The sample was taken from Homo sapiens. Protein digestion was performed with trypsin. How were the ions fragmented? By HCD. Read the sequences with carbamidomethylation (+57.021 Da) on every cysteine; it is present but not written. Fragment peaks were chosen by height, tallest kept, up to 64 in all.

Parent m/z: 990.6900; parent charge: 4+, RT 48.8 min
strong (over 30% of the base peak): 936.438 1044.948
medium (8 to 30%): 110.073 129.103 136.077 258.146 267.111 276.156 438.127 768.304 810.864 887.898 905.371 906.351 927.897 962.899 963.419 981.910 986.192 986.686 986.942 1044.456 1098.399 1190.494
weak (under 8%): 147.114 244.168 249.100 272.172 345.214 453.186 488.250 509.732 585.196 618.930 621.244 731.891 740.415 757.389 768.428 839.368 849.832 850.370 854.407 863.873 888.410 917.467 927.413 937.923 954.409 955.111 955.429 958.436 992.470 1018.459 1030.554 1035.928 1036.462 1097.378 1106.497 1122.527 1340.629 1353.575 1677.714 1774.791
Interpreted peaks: y1 = 147.114 | y2 = 276.156 | y5 = 621.244 | y6 = 768.304 | y7 = 905.371 | y7++ = 453.186 | y8 = 1018.459 | y8++ = 509.732 | y10 = 1190.494 | y11 = 1353.575 | y14++ = 810.864 | y15 = 1677.714 | y15++ = 839.368 | y16 = 1774.791 | y16++ = 887.898 | y17++ = 936.438 | b2 = 267.111 | b9 = 1098.399 | b17++ = 927.897 | b17+++ = 618.930 | b18++ = 963.419 | b19++ = 1044.948 | y1-H2O = 129.103 | y2-H2O = 258.146 | y17-H2O++ = 927.413 | y19-H2O++ = 1044.456 | b2-H2O = 249.100 | b16-H2O++ = 850.370 | b18-H2O++ = 954.409 | b19-H2O++ = 1035.928 | parent-H2O++++ = 986.192 | int(PGLYG) = 488.250 | imm H = 110.073 | imm Y = 136.077
Putative peptide: EHGDFYSFDGPGHSLAHAYPPGPGLYGDIHFDDDEK (90%)
Modified residues: none | Monoisotopic mass: 3958.7136 Da | Error: +4.4 ppm | Protein: Stromelysin-2 (MMP10, P09238) | Location: 166-201 | Observed mass: 3958.731 Da | Order taken from the database: E1-H2, G3-D9, G10-H17, P23-L25, G27-D28